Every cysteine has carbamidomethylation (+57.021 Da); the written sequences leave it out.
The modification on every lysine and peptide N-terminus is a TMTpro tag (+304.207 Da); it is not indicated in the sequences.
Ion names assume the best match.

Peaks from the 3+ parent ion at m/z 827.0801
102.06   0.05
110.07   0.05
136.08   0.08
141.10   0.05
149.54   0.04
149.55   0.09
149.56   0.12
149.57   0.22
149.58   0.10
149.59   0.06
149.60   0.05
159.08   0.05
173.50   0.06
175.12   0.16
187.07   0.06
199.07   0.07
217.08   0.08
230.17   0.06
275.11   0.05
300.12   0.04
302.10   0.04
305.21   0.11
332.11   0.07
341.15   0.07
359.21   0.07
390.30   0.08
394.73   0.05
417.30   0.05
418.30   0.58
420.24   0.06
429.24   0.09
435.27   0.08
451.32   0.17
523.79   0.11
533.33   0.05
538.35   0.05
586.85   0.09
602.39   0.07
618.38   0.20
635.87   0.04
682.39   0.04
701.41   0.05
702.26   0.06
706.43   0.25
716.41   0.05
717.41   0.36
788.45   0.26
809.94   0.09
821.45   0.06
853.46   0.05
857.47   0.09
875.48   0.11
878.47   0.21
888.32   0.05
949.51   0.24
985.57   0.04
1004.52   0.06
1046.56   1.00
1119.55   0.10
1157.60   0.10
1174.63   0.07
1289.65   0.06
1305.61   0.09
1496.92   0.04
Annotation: y1 +R at 175.12 | y3 +FL at 435.27 | y6 +SAI at 706.43 | y7 +D at 821.45 | y8 +G at 878.47 | y9 +A at 949.51 | y10 +P at 1046.56 | y10²⁺ at 523.79 | y11 +Q at 1174.63 | y12 +D at 1289.65 | b1 +L at 418.30 | b3 +PS at 602.39 | b4 +D at 717.41 | b5 +A at 788.45 | b6 +S at 875.48 | b7 +E at 1004.52 | b8 +D at 1119.55 | b10 +AD at 1305.61 | y11-NH3 at 1157.60 | b6-H2O at 857.47 | a1 at 390.30 | int. AS at 159.08 | int. DA at 187.07 | int. SE-H2O at 199.07 | int. SE at 217.08 | int. PSD at 300.12 | int. DAD at 302.10 | int. SED at 332.11 | int. DQP at 341.15 | immonium E at 102.06 | tag ion at 305.21
Top hit: LPSDASEDADQPAGDSAIFLR
Confidence: secure
Elemental formula: C100[13C]7H168N26[15N]2O39 | Monoisotopic mass: 2478.2199 Da | Matched intensity: 66% | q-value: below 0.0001 | Protein: Coiled-coil domain-containing protein 22 (Ccdc22, Q9JIG7) | Taxon: Mus musculus | Measured neutral mass: 2478.218 Da | Order taken from the database: P2-S3, S16-I18, F19-L20

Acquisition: The material is from Mus musculus. Digestion of the proteins employed trypsin. Fragment spectra were generated by HCD and measured on Orbitrap Fusion.